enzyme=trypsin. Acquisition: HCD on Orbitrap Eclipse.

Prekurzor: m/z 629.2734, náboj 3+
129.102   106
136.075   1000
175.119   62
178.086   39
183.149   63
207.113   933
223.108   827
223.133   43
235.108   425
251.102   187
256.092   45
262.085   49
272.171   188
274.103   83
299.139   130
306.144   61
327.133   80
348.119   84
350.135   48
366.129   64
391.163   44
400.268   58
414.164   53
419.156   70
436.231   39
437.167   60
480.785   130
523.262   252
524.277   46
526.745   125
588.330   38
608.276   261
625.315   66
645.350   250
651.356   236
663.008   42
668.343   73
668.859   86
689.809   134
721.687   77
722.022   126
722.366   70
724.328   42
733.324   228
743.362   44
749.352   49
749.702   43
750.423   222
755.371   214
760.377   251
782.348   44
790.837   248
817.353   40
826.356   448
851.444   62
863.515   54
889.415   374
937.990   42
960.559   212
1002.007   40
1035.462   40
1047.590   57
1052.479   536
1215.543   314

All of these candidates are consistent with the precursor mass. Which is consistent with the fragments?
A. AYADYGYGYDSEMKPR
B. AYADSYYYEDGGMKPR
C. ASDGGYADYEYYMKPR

AYADSYYYEDGGMKPR, option B. Matched b and y ion counts: 8 for A, 17 for B and 4 for C.

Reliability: 99%
Matched peaks:
136.075	imm Y
175.119	y1
207.113	a2
223.108	int SY-CO
235.108	b2
251.102	int SY
256.092	int ADS-H2O
272.171	y2
274.103	int ADS
299.139	int YY-CO
306.144	b3
327.133	int YY
348.119	int DSY-H2O
350.135	int YAD
366.129	int DSY
400.268	y3
414.164	int SYY
437.167	int YADS
526.745	y9^2+
588.330	y5
608.276	y10^2+
645.350	y6
689.809	y11^2+
733.324	y12^2+
760.377	y7
790.837	y13^2+
817.353	y14-H2O^2+
826.356	y14^2+
889.415	y8
1035.462	y9-NH3
1052.479	y9
1215.543	y10